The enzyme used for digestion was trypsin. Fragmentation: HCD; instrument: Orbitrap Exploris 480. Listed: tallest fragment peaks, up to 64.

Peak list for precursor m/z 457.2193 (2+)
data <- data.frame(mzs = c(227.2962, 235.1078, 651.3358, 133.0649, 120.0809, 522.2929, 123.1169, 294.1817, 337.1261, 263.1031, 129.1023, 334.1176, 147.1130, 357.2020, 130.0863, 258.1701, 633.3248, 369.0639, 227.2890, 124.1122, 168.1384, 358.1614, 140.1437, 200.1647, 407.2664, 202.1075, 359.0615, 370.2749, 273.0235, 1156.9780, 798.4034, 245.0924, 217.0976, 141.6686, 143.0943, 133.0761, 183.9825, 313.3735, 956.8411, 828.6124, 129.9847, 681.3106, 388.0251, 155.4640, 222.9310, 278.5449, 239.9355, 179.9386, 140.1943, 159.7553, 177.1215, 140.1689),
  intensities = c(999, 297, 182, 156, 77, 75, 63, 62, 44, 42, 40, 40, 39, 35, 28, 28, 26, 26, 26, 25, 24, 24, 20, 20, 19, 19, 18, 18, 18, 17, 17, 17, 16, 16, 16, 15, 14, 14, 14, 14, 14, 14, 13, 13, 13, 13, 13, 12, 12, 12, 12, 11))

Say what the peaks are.
147.1130,y1 +K
294.1817,y2 +F
407.2664,y3 +L
522.2929,y4 +D
651.3358,y5 +E
798.4034,y6 +F
263.1031,b2 +DF
129.1023,y1-H2O
130.0863,y1-NH3
633.3248,y5-H2O
245.0924,b2-H2O
235.1078,a2
358.1614,int EDL
120.0809,immonium F

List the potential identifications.
DFEDLFK (prob. 99%)

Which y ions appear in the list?
y1, y2, y3, y4, y5 and y6.

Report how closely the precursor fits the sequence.
The theoretical m/z is 457.2187, which gives an error of +1.3 ppm.

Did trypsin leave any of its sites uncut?
It has none.

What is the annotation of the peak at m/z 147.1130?
The peak at m/z 147.1130 is the ion y1, which here means the last residue (K), charge 1+.